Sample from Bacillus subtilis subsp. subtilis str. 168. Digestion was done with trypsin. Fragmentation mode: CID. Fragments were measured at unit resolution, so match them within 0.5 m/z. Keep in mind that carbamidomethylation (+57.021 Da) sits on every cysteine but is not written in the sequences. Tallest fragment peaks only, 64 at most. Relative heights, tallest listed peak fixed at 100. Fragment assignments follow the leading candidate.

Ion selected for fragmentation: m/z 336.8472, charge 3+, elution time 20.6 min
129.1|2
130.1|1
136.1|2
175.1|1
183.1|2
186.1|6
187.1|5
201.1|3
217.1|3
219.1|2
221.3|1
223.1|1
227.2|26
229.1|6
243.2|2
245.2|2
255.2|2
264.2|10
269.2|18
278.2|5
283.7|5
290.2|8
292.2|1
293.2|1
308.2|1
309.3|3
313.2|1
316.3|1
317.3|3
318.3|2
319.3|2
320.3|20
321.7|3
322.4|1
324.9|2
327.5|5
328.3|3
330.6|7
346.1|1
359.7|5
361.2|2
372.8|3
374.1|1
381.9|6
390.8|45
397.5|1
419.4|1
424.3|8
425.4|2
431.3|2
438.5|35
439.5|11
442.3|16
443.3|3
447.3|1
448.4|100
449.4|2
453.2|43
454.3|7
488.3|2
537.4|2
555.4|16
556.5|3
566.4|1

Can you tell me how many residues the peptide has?
8 residues.

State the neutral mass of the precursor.
Taking the proton mass 1.00728 off the m/z and then multiplying by 3 gives 1007.520 Da.

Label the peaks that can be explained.
290.2 -> y2 +DR, 453.2 -> y3 +Y, 227.2 -> y3(2+), 283.7 -> y4(2+) +I, 448.4 -> y7(2+) +SIE, 201.1 -> b2 +LS, 136.1 -> imm Y, 454.3 -> y3 iso1

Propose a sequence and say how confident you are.
LSIEIYDR [99%]

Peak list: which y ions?
y2, y3, y4 and y7.

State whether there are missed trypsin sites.
Zero missed sites.

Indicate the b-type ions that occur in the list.
b2.

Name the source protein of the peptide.
Uncharacterized protein (QL281_04845, A0AAQ3EXG3), residues 128 to 135; number of other genes with the same peptide: 1.